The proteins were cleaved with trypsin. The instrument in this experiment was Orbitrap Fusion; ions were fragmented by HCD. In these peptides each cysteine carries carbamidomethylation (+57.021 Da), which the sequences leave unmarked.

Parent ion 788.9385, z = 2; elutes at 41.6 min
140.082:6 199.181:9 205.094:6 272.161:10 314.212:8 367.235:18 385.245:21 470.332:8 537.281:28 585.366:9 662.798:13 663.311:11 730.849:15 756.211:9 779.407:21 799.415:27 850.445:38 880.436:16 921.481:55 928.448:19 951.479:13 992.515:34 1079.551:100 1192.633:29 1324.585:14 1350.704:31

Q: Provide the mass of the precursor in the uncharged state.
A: Using (m/z − 1.00728) × 2, the mass is 1575.862 Da.

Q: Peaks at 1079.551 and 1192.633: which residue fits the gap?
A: A residue mass of 113.084, that of leucine or isoleucine (L/I), matches the observed gap of 113.082.

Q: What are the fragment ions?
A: y(7) = 779.407, y(8) = 850.445, y(9) = 921.481, y(10) = 992.515, y(11) = 1079.551, y(12) = 1192.633, y(14) = 1350.704, b(3) = 314.212, b(4) = 385.245, b(6) = 585.366, b(4)-H2O = 367.235, a(2) = 199.181, int LSA = 272.161

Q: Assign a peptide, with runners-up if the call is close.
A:
1. LLSAISAAAFTALGDR, 99%
Likely co-fragmented peptide: IAAHQMEVAEEDLEYVGASFR [z=3] - y(5) = 537.281, y(7) = 799.415, b(8) = 880.436, b(9) = 951.479, b(12) = 1324.585